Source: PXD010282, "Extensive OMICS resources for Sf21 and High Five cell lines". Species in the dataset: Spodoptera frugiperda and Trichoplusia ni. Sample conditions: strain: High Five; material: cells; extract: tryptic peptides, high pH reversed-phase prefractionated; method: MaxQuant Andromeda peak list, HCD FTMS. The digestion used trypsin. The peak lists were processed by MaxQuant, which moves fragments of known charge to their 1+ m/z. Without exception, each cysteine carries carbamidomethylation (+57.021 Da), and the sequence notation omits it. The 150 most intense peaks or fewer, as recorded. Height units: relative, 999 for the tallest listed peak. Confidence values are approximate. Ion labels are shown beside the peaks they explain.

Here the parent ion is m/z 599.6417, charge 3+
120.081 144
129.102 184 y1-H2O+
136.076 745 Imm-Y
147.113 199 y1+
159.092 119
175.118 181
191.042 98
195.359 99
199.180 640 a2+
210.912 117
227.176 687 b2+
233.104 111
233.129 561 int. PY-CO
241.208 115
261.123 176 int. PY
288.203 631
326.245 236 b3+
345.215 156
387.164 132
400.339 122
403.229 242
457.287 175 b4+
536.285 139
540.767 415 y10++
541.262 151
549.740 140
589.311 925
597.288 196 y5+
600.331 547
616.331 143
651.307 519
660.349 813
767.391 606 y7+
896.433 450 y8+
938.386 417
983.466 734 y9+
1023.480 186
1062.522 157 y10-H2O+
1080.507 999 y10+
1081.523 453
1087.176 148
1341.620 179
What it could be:
1) IIVMPYPSEGLESAYK	0.99
Monoisotopic mass: 1795.9066 Da
Cleavages seen: 9 of 15